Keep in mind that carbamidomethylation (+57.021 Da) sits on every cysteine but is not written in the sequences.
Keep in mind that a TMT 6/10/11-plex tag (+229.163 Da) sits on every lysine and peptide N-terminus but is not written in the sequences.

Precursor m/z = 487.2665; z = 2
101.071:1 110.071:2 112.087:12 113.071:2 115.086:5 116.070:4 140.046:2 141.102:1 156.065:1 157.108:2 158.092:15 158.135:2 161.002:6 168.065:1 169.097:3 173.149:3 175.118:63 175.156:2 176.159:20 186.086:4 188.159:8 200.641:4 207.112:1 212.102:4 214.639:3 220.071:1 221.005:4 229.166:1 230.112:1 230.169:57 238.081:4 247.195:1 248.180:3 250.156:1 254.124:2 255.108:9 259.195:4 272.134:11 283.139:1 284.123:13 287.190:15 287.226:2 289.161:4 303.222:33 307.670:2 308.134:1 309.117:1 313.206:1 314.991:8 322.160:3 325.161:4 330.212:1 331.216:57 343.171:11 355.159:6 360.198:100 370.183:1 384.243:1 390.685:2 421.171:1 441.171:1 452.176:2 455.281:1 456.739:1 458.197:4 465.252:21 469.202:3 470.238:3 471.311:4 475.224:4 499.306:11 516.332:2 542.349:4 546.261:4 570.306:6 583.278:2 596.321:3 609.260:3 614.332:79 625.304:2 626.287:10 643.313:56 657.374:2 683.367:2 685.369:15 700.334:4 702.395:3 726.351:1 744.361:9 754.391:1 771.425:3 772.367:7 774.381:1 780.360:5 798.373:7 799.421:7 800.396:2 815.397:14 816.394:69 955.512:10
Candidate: TPADANR - secure, 99%
Calculated mass: 972.5191 Da
Precursor error: -0.7 ppm
Taxon: Nematostella vectensis
Neutral mass: 972.518 Da
Residues whose order the peaks leave open: none
Fragment assignments:
- y1, 175.12
- y2, 289.16
- y3, 360.20
- y4, 475.22
- y5, 546.26
- y6, 643.31
- y6++, 322.16
- b1, 331.22
- b3, 499.31
- b4, 614.33
- b5, 685.37
- y1-H2O, 157.11
- y1-NH3, 158.09
- y2-NH3, 272.13
- y3-NH3, 343.17
- y4-NH3, 458.20
- y6-H2O, 625.30
- y6-NH3, 626.29
- b4-H2O, 596.32
- a1, 303.22
- a3, 471.31
- a5, 657.37
- int. PA-CO, 141.10
- int. PA, 169.10
- int. AN, 186.09
- int. PAD, 284.12
- int. PADA, 355.16
- int. PADAN, 469.20
- imm. R-NH3, 112.09
- cleaved tag, 230.17

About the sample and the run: This sample is of Nematostella vectensis origin. Recorded for this sample: material: decellularized mesoglea (extracellular matrix). Digestion: trypsin. Spectra from Q Exactive.